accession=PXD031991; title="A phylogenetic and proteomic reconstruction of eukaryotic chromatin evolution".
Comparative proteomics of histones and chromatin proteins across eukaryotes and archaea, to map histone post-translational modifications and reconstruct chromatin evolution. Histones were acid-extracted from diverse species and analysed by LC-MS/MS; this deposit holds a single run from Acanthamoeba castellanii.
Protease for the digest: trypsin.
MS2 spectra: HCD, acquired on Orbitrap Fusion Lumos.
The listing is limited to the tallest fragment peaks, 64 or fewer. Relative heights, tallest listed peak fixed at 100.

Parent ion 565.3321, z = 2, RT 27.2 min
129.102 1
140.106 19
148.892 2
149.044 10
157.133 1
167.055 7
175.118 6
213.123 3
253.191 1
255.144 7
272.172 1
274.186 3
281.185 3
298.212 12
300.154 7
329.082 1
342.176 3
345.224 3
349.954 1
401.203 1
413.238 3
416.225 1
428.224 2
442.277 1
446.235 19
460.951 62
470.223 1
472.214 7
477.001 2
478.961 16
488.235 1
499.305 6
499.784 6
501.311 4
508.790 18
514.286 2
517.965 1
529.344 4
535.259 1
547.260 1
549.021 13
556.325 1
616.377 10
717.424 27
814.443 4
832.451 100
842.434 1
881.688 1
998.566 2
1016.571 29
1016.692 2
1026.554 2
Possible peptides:
1. IK[Propionyl]DTSK[Propionyl]AVR (confidence 90%)
Molecular formula: C49H88N14O16; Matched intensity: 55%; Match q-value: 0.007
Fragment assignments:
* 175.118 = y1
* 274.186 = y2
* 281.185 = b2-NH3
* 298.212 = b2
* 300.154 = internal K[Propionyl]D
* 345.224 = y3
* 401.203 = internal K[Propionyl]DT
* 413.238 = b3
* 488.235 = internal K[Propionyl]DTS
* 499.784 = y8-H2O²⁺
* 508.790 = y8²⁺
* 514.286 = b4
* 529.344 = y4
* 556.325 = p-H2O²⁺
* 616.377 = y5
* 717.424 = y6
* 814.443 = y7-H2O
* 832.451 = y7
* 998.566 = y8-H2O
* 1016.571 = y8